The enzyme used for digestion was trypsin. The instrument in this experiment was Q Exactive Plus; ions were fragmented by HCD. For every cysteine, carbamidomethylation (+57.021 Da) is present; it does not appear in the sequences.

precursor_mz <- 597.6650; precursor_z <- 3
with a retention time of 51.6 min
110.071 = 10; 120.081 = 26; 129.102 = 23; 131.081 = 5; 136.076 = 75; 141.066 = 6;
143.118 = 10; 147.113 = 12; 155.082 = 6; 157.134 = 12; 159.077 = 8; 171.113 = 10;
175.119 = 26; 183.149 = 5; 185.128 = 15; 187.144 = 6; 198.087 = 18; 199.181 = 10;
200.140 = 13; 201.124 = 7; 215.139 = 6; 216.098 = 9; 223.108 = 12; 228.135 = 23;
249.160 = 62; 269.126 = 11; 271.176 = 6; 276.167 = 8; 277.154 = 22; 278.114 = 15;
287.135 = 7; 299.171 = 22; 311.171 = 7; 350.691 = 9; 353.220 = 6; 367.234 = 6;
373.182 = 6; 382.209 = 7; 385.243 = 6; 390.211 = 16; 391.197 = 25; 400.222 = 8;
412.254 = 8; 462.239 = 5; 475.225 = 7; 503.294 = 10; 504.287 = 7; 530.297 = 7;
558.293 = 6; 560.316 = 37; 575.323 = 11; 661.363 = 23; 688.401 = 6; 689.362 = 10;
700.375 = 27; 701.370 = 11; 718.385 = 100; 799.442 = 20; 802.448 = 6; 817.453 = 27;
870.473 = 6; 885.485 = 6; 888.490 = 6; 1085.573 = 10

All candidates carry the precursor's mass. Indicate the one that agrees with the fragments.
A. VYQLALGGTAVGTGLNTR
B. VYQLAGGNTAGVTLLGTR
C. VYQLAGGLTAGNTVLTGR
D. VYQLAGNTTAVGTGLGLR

VYQLALGGTAVGTGLNTR, listed as A. Matched fragment ions of the b and y series: 14 for A, 6 for B, 8 for C and 4 for D.

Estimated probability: 0.99
Ions assigned:
131.081 → internal GT-CO
136.076 → immonium Y
141.066 → internal GT-H2O
143.118 → internal LG-CO
157.134 → internal LA-CO
159.077 → internal GT
171.113 → internal LG
175.119 → y1
185.128 → internal LA
198.087 → internal NT-H2O
200.140 → internal LN-CO
216.098 → internal NT
228.135 → internal LN
276.167 → y2
287.135 → internal GGTA
299.171 → internal ALGG
350.691 → y7-H2O^2+
390.211 → y3
391.197 → b3
400.222 → y8-H2O^2+
503.294 → y4
504.287 → b4
558.293 → b5-NH3
560.316 → y5
575.323 → b5
661.363 → y6
688.401 → b6
700.375 → y7-H2O
718.385 → y7
799.442 → y8-H2O
802.448 → b8
817.453 → y8
870.473 → y9-H2O
885.485 → b9-H2O
888.490 → y9
1085.573 → y12-H2O